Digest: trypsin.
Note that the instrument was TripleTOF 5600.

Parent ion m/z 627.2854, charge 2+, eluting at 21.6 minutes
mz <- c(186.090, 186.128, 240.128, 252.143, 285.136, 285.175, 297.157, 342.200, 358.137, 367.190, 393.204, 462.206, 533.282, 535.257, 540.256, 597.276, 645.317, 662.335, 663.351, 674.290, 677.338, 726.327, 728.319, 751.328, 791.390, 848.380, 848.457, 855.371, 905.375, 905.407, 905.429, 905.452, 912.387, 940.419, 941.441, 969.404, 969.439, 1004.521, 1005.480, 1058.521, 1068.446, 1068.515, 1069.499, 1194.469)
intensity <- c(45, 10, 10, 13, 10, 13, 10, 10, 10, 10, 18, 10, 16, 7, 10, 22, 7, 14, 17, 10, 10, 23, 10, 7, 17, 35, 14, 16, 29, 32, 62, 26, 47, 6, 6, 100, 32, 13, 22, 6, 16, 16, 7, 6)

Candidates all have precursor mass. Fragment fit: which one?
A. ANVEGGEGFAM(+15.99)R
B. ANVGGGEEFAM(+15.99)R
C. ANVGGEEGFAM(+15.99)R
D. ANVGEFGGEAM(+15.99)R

Best fit: C
Matched b and y ions per candidate: 7 for A, 7 for B, 9 for C and 5 for D.

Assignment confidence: 0.99
Peak annotations:
186.09 b2
393.20 y3
533.28 y5-CH4SO
540.26 y4
597.28 y5
726.33 y6
848.38 y8-CH4SO
855.37 y7
905.41 y9-CH4SO
912.39 y8
969.40 y9
1068.45 y10